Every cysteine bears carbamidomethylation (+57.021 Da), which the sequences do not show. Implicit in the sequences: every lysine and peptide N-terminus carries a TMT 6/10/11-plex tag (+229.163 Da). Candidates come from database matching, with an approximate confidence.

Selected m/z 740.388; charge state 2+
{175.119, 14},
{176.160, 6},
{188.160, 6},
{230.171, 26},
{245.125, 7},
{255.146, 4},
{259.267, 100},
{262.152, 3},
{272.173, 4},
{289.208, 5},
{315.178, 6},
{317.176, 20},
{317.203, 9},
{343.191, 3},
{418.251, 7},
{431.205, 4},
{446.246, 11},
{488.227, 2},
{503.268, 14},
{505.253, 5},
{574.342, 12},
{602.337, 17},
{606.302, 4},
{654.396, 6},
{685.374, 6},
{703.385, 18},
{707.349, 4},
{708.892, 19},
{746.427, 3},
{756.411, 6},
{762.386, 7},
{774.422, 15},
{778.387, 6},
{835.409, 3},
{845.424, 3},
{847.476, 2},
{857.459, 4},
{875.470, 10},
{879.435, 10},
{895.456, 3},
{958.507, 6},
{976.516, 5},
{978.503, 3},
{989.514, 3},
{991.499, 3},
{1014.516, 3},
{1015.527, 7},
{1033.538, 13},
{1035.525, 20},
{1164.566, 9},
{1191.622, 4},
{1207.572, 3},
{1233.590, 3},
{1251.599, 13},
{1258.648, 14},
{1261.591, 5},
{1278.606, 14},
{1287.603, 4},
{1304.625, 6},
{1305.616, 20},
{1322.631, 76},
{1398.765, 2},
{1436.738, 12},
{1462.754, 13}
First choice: TNTTDM(+15.99)VSIPR, 0.90
Chemical formula: C58[13C]4H107N16[15N]O22S
Intensity explained: 12%
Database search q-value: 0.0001
Labelled peaks: y1 (175.119), cleaved tag (230.171), y2-NH3 (255.146), y2 (272.173), y6-CH4SO (654.396), b5 (762.386), b6-CH4SO (845.424), y9 (1035.525)

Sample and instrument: Taxon: Bacillus subtilis PY79. Sample conditions: strain: PY79; material: mature spores; extract: high pH reversed-phase peptide fraction; fraction: 3. Digestion enzyme: trypsin. MS used: Orbitrap Fusion.